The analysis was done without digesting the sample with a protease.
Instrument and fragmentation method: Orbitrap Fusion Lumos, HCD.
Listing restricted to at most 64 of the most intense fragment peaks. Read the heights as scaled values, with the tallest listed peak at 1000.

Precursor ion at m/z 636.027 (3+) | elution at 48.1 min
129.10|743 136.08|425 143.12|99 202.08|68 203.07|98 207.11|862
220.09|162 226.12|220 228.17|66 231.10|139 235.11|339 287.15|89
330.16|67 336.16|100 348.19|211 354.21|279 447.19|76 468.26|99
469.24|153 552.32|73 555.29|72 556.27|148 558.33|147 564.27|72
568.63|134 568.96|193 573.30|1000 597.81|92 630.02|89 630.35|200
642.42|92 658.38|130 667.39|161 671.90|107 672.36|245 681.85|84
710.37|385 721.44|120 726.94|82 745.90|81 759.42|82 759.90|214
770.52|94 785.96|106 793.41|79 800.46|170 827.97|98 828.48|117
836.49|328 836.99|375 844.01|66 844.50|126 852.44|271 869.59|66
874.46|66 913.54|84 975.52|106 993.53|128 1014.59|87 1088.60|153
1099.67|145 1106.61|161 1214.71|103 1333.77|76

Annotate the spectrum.
y2	220.09
y3	348.19
y5	573.30
y5²⁺	287.15
y6	672.36
y7	800.46
y8	913.54
y9	1014.59
y11	1214.71
y12²⁺	671.90
y13²⁺	721.44
y14²⁺	785.96
y15²⁺	836.49
b2	235.11
b3	336.16
b5	564.27
b7	793.41
b9	993.53
b10	1106.61
b12	1333.77
b12²⁺	667.39
y2-H2O	202.08
y2-NH3	203.07
y5-H2O	555.29
y5-NH3	556.27
y15-NH3²⁺	827.97
b4-H2O	447.19
b8-H2O	874.46
b9-H2O	975.52
b10-H2O	1088.60
b12-H2O²⁺	658.38
a2	207.11
parent-H2O³⁺	630.02
parent-NH3³⁺	630.35
int PQ	226.12
int VK	228.17
int TE	231.10
int TEV	330.16
int PQK	354.21
int PQKN	468.26
imm(Y)	136.08
y15-NH3²⁺ M+1	828.48
y15²⁺ M+1	836.99

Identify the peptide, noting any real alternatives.
AYTEVKTVTIKVPQKNS
Probability: 0.99

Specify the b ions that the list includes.
b2, b3, b5, b7, b9, b10 and b12.